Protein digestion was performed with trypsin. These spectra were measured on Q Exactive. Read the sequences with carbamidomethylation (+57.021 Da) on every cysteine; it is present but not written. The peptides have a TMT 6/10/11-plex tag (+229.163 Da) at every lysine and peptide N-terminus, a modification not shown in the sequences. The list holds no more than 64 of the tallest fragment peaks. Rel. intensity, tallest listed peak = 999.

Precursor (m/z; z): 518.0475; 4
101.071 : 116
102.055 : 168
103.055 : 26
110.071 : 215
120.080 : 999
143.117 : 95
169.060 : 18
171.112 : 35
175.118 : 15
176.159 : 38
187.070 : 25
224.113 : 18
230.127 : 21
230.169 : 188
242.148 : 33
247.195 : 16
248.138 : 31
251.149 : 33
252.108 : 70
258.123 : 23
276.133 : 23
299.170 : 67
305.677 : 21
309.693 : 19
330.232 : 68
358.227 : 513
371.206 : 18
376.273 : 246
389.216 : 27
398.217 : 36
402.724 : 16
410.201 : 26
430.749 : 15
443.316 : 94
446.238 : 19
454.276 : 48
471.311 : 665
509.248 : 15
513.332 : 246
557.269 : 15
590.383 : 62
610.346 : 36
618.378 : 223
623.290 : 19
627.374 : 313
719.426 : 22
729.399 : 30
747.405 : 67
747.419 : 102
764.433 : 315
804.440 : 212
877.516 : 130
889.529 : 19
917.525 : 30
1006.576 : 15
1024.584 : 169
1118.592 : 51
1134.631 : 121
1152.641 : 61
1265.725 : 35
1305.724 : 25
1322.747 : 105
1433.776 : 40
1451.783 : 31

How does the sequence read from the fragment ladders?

The neutral mass calculated from the precursor m/z 518.0475 and charge 4+ is 2068.161 Da.

y ladder as read from the C-terminus, with water plus a proton (19.018) as the base:
y1 376.273: +357.255 = K(+229.16)
y2 513.332: +137.059 = H
y3 627.374: +114.042 = N
y4 764.433: +137.059 = H
y5 877.516: +113.083 = L/I
y6 1024.584: +147.068 = F
y7 1152.641: +128.057 = Q
y8 1265.725: +113.084 = L/I
y9 1322.747: +57.022 = G
y10 1451.783: +129.036 = E
The last y ion falls 617.39 short of MH+, which corresponds to an unresolved gap

From a start of one proton (1.007), the b ions read from the N-terminal end:
b1 358.227: +357.220 = Q with the terminal +229.16
b2 471.311: +113.084 = L/I
b3 618.378: +147.067 = F
b4 747.419: +129.041 = E
b5 804.440: +57.021 = G
b6 917.525: +113.085 = L/I
b? 1305.724: +388.199 = an unresolved gap

Answer: the peptide is QLFEGLQFLHNHK, with calculated mass 2068.162 Da. Note that the steps do not separate L from I.

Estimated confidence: 99%
Fragment assignments:
  101.071 immonium Q
  102.055 immonium E
  110.071 immonium H
  120.080 immonium F
  143.117 int(GL-CO)
  169.060 int(EG-H2O)
  171.112 int(GL)
  187.070 int(EG)
  224.113 int(HN-CO)
  230.169 whole tag
  242.148 int(LQ)
  248.138 int(QF-CO)
  251.149 int(LH)
  252.108 int(HN)
  276.133 int(QF)
  299.170 int(GLQ)
  305.677 y3-NH3^2+
  330.232 a1
  358.227 b1
  376.273 y1
  389.216 int(LQF)
  398.217 int(FLH)
  430.749 y5-NH3^2+
  443.316 a2
  446.238 int(GLQF)
  471.311 b2
  513.332 y2
  590.383 a3
  610.346 y3-NH3
  618.378 b3
  627.374 y3
  719.426 a4
  747.405 y4-NH3
  747.419 b4
  764.433 y4
  804.440 b5
  877.516 y5
  889.529 a6
  917.525 b6
  1024.584 y6
  1152.641 y7
  1265.725 y8
  1305.724 b9
  1322.747 y9
  1433.776 y10-H2O
  1451.783 y10